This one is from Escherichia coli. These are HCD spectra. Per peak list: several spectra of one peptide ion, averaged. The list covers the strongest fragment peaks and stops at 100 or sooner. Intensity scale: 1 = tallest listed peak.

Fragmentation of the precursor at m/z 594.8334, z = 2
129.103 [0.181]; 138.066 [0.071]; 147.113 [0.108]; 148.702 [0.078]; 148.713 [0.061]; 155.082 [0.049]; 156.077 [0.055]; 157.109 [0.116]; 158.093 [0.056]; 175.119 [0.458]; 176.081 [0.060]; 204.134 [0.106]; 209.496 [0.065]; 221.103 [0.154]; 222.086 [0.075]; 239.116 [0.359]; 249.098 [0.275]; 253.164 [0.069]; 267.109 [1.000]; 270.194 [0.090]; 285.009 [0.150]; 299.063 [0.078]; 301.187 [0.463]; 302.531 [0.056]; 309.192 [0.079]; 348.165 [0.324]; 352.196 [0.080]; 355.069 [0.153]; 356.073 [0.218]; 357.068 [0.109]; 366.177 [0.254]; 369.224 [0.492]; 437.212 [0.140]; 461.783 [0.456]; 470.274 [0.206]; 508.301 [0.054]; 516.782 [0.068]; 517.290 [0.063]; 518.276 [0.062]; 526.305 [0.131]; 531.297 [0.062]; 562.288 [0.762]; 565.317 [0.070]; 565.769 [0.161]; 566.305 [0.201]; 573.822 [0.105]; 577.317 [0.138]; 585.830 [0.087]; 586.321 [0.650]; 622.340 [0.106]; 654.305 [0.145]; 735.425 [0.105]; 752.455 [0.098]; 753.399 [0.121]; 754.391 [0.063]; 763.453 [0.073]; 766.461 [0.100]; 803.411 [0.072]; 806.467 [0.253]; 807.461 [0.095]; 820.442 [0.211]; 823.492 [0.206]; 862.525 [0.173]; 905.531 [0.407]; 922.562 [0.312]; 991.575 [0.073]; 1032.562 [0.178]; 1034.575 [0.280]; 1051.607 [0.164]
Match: HEVALNRPPR 99%
Modifications: none | Elemental formula: C51H85N19O14 | Share of listed intensity explained: 58% | Bonds covered: 6 of 9 | Source protein: Putative lipoprotein AcfD homolog (yghJ, P0CK95) | Protein positions: 1122-1131 | Order not fixed by the main ion series: L5-R7
Annotation:
ion	m/z
y1	175.119
y3	369.224
y6	752.455
y7	823.492
y8	922.562
y8^2+	461.783
y9	1051.607
y9^2+	526.305
b2	267.109
b3	366.177
b4	437.212
b7	820.442
y1-18	157.109
y1-17	158.093
y3-17	352.196
y4-17	508.301
y5-17	622.340
y6-17	735.425
y7-17	806.467
y8-17	905.531
y9-17	1034.575
b2-18	249.098
b3-18	348.165
b7-17	803.411
a2	239.116
precursor-18^2+	585.830
precursor-17^2+	586.321
y7-17 iso1	807.461